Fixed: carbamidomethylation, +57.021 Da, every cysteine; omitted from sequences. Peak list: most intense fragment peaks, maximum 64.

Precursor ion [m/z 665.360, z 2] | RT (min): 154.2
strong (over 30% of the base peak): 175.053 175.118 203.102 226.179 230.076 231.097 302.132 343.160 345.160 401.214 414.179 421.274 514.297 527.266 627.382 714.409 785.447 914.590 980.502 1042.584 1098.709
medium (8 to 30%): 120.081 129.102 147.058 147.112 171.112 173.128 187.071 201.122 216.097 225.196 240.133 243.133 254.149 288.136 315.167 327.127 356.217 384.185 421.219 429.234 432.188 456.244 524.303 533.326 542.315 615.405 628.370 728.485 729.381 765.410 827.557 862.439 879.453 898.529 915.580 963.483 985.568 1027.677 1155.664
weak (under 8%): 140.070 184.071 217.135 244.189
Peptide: (+43.01)-MLGSLASIIPER - 99%
Modifications: carbamylation on the N-terminus
From protein: Integrator complex subunit 7 (INTS7, Q9NVH2)
Organism: Homo sapiens
Order not fixed by the main ion series: P10-E11
Assigned peaks:
m/z 175.118: y1
m/z 401.214: y3
m/z 514.297: y4
m/z 627.382: y5
m/z 714.409: y6
m/z 785.447: y7
m/z 898.529: y8
m/z 985.568: y9
m/z 1042.584: y10
m/z 1155.664: y11
m/z 175.053: b1
m/z 288.136: b2
m/z 345.160: b3
m/z 432.188: b4
m/z 384.185: y3-NH3
m/z 414.179: b4-H2O
m/z 527.266: b5-H2O
m/z 147.058: a1

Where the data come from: Sample species: Homo sapiens. Sample details: run type: fraction series; strain: HEK293; material: cells; dose: 1 mg peptide; fraction: 01. Peptides were produced with trypsin as the protease. Ion dissociation was performed by HCD.